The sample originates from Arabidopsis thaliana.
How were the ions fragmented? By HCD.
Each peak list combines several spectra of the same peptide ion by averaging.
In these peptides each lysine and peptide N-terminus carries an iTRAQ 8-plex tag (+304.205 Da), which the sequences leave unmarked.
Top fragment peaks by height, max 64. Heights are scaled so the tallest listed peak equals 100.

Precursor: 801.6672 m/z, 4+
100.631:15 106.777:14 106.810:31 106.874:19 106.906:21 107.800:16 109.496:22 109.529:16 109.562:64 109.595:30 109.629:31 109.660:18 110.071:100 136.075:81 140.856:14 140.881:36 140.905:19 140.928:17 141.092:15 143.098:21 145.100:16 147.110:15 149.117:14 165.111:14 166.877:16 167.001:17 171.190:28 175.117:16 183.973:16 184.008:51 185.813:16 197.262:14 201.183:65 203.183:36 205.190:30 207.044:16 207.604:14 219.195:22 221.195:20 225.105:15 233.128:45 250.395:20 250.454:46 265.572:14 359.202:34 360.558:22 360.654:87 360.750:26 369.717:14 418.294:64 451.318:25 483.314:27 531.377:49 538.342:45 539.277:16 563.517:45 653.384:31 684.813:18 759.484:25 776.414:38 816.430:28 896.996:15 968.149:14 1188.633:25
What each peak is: y1+ at 451.318, y2+ at 538.342, y3+ at 653.384, y4+ at 816.430, b1+ at 418.294, b2+ at 531.377, b4+ at 759.484, b8+ at 1188.633, b11++ at 776.414, imm(H) at 110.071, imm(Y) at 136.075
Peptide candidates: {"IIIDSNNNPEHFLTTNPYYDSK": 0.90}
Modifications: only the fixed ones
Molecular formula: C130[13C]14H219N35[15N]2O45
Share of listed intensity explained: 28%
Backbone bonds with an ion: 9 of 21